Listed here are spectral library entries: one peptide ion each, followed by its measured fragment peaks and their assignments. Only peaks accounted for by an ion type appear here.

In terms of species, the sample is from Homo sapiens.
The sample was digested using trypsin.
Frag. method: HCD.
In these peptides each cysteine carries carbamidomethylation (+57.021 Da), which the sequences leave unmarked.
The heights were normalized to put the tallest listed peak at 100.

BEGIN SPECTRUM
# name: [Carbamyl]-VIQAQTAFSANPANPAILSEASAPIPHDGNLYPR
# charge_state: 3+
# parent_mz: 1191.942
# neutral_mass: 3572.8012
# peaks
1068.513 = 100.0 (y9)
1278.658 = 81.2 (y11)
737.397 = 66.1 (b7-H2O)
1200.626 = 57.2 (y23(2+))
455.261 = 44.3 (b4)
2119.091 = 44.3 (y20 isotope)
1257.637 = 42.9 (y24(2+))
384.225 = 40.5 (b3)
1410.211 = 38.9 (y27(2+))
1293.155 = 38.5 (y25(2+))
666.345 = 37.0 (b6-H2O)
2118.095 = 22.0 (y20)
684.370 = 20.3 (b6)
1496.237 = 19.5 (y29(2+))
719.383 = 18.6 (y6)
1636.777 = 17.2 (y15)
256.164 = 16.6 (b2)
1445.734 = 16.3 (y28(2+))
1507.781 = 16.2 (y14)
1116.577 = 15.9 (y21(2+))
1059.554 = 15.7 (y20(2+))
1436.707 = 14.9 (y13)
283.141 = 14.6 (int ANP)
272.170 = 12.5 (y2)
313.186 = 11.9 (int IQA)
435.235 = 11.7 (y3)
583.319 = 11.0 (b5)
328.163 = 10.1 (int QAQ)
143.081 = 7.7 (b1)
END SPECTRUM
Estimated confidence: 99%

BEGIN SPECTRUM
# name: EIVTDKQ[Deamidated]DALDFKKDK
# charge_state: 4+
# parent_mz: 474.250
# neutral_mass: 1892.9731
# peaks
129.102 = 100.0 (y1-H2O)
333.202 = 50.6 (y5(2+))
215.139 = 34.2 (a2)
518.267 = 25.9 (y13(3+))
262.139 = 25.3 (y2)
780.423 = 23.7 (y6)
390.234 = 22.1 (y3)
120.081 = 22.0 (Imm-F)
147.113 = 22.0 (y1)
173.128 = 20.2 (int VT-CO)
130.086 = 19.5 (y1-NH3)
665.398 = 18.7 (y5)
372.224 = 18.4 (y3-H2O)
244.129 = 17.1 (y2-H2O)
595.805 = 15.9 (y10-H2O(2+))
604.810 = 14.6 (y10(2+))
201.123 = 13.8 (int VT)
276.170 = 12.4 (int FK)
668.857 = 12.3 (y11(2+))
518.333 = 11.6 (y4)
482.776 = 11.5 (y8(2+))
500.317 = 10.9 (y4-H2O)
762.412 = 10.2 (y6-H2O)
225.123 = 9.6 (b2-H2O)
217.081 = 9.5 (int TD)
647.387 = 8.7 (y5-H2O)
540.289 = 7.9 (y9(2+))
726.371 = 7.6 (y12(2+))
327.166 = 6.7 (int TDK-H2O)
551.288 = 6.3 (y14(3+))
659.853 = 6.2 (y11-H2O(2+))
484.583 = 6.0 (y12(3+))
776.893 = 5.8 (y13(2+))
189.087 = 5.5 (int TD-CO)
345.175 = 5.4 (int TDK)
381.711 = 5.3 (y6-H2O(2+))
488.196 = 5.2 (int DKQ[Deamidated]D)
893.501 = 5.1 (y7)
964.542 = 5.0 (y8)
300.154 = 5.0 (int DAL)
446.241 = 4.9 (y11(3+))
717.363 = 4.5 (y12-H2O(2+))
447.262 = 4.4 (y7(2+))
316.115 = 4.3 (int Q[Deamidated]DA)
767.886 = 4.2 (y13-H2O(2+))
257.197 = 4.1 (int KK)
404.265 = 4.0 (int FKK)
390.716 = 4.0 (y6(2+))
183.112 = 3.7 (int VT-H2O)
243.133 = 3.7 (b2)
199.071 = 3.6 (int TD-H2O)
END SPECTRUM
Estimated confidence: 99%